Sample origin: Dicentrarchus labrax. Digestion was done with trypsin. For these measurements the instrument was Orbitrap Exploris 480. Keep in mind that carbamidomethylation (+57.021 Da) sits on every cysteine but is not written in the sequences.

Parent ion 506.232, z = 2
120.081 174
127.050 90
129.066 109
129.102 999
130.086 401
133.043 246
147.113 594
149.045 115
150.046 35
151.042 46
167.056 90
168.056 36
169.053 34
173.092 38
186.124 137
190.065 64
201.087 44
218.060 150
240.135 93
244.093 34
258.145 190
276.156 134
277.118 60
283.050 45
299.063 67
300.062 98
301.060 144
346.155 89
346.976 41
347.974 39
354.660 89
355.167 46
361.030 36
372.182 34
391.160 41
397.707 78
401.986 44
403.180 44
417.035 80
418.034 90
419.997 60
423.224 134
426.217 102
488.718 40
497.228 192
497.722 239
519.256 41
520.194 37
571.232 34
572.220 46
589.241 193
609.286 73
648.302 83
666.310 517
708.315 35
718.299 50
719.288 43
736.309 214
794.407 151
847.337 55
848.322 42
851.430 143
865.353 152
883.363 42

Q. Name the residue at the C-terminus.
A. Lysine (K).

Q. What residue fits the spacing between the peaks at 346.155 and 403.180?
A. Subtraction gives 57.025, which matches the residue mass of glycine (G) (57.021).

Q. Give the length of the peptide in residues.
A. The peptide has 9 residues.

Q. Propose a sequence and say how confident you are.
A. CGKGGEFEK (firm)

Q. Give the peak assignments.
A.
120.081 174 F immonium
127.050 90 unknown
129.066 109 unknown
129.102 999 y1-18
130.086 401 y1-17
133.043 246 a1
147.113 594 y1
149.045 115 unknown
150.046 35 unknown
151.042 46 unknown
167.056 90 unknown
168.056 36 unknown
169.053 34 unknown
173.092 38 unknown
186.124 137 internal-GK
190.065 64 a2
201.087 44 unknown
218.060 150 b2
240.135 93 unknown
244.093 34 internal-GGE
258.145 190 y2-18
276.156 134 y2
277.118 60 internal-EF
283.050 45 unknown
299.063 67 unknown
300.062 98 unknown
301.060 144 unknown
346.155 89 b3
346.976 41 unknown
347.974 39 unknown
354.660 89 unknown
355.167 46 unknown
361.030 36 unknown
372.182 34 unknown
391.160 41 internal-GGEF
397.707 78 y7^2
401.986 44 unknown
403.180 44 b4
417.035 80 unknown
418.034 90 unknown
419.997 60 unknown
423.224 134 y3
426.217 102 y8^2
488.718 40 unknown
497.228 192 parent-18^2
497.722 239 parent-17^2
519.256 41 unknown
520.194 37 unknown
571.232 34 b6-18
572.220 46 unknown
589.241 193 b6
609.286 73 y5
648.302 83 y6-18
666.310 517 y6
708.315 35 a7
718.299 50 b7-18
719.288 43 b7-17
736.309 214 b7
794.407 151 y7
847.337 55 b8-18
848.322 42 b8-17
851.430 143 y8
865.353 152 b8
883.363 42 unknown

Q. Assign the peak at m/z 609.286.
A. That's y5 at m/z 609.286, in other words the last 5 residues (GEFEK), charge 1+.

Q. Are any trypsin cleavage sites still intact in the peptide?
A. 1 altogether: after K3.

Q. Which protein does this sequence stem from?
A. MACPF domain-containing protein (A0A8C4EN75), residues 358 to 366.